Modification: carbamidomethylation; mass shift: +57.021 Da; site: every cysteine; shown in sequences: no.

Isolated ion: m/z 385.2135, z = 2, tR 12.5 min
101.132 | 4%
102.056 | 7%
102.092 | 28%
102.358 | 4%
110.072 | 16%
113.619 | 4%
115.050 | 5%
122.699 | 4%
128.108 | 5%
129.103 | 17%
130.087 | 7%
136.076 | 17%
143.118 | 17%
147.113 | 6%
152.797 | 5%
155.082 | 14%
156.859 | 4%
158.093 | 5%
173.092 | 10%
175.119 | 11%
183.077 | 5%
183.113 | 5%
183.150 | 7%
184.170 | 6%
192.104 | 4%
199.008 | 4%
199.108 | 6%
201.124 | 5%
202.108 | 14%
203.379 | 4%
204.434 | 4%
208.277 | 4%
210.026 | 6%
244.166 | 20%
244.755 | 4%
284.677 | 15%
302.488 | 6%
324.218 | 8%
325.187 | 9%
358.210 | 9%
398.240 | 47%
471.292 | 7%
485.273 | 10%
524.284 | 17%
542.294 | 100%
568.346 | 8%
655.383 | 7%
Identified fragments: [(542.294, "y6"), (398.240, "y4"), (244.166, "y2"), (129.103, "y1-H2O"), (524.284, "y6-H2O"), (155.082, "int. PG"), (485.273, "y5"), (130.087, "y1-NH3"), (655.383, "y7"), (147.113, "y1"), (115.050, "b2")]
Sequence: GGLGSPGPK, confident
PTMs: none | Molecular formula: C33H56N10O11 | Calculated mass: 768.4130 Da | Precursor mass error: -0.7 ppm | Protein match: Collagen alpha-1(III) chain (COL3A1, P02461) | Position in protein: 732-740 | Residues the ladder does not order: P6-G7

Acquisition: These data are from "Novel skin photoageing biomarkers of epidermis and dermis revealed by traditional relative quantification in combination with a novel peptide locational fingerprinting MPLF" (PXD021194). Taxon: Homo sapiens. Proteolysis: trypsin. What were the spectra measured on? Q Exactive.